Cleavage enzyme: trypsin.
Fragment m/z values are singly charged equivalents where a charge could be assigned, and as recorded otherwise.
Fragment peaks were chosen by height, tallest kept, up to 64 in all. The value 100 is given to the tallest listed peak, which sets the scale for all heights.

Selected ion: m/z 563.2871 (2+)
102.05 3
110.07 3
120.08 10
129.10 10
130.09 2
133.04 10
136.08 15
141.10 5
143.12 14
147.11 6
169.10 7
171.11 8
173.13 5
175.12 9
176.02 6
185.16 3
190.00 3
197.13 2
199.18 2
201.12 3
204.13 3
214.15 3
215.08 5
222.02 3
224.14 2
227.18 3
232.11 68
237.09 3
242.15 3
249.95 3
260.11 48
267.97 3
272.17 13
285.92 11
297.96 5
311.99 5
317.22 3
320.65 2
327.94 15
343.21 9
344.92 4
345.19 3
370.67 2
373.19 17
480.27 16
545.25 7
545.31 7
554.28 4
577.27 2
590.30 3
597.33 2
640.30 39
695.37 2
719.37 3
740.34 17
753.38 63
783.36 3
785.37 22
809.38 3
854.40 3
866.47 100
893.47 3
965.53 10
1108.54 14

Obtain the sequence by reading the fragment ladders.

The uncharged mass of the precursor at m/z 563.2871 (2+) is 1124.560 Da.

The y ions, taken from the C-terminus, build up from water plus a proton (19.018):
y1 175.12: +156.10 = R
y2 272.17: +97.05 = P
y3 343.21: +71.04 = A
y4 480.27: +137.06 = H
y5 640.30: +160.03 = C(+57.02)
y6 753.38: +113.08 = L/I
y7 866.47: +113.09 = L/I
y8 965.53: +99.06 = V
Between the last y ion and the whole peptide (MH+): 160.04 = C(+57.02)

Here is the b series, read from the N-terminus and starting from a proton (1.007):
b2 260.11: +259.10 = a gap that fits C(+57.02) + V, or M + Q (order open)
b3 373.19: +113.08 = L/I
b(n) 783.36: +410.17 = an unassigned stretch
b(n) 854.40: +71.04 = A
Subtracting water and the last b ion from MH+: 253.16 = a gap that fits P + R (order open)

The matched sequence, C[+57.0215]VILC[+57.0215]HAPR, has a theoretical mass of 1124.558 Da. The mass differences alone cannot distinguish L from I.

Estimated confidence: 0.99
Peak identities: 110.07 -> imm H; 133.04 -> a1; 141.10 -> internal-AP-CO; 169.10 -> internal-AP; 175.12 -> y1; 199.18 -> internal-IL-CO; 227.18 -> internal-IL; 232.11 -> a2; 260.11 -> b2; 272.17 -> y2; 320.65 -> y5^2+; 343.21 -> y3; 345.19 -> a3; 373.19 -> b3; 480.27 -> y4; 554.28 -> p-H2O^2+; 640.30 -> y5; 753.38 -> y6; 783.36 -> b6; 854.40 -> b7; 866.47 -> y7; 965.53 -> y8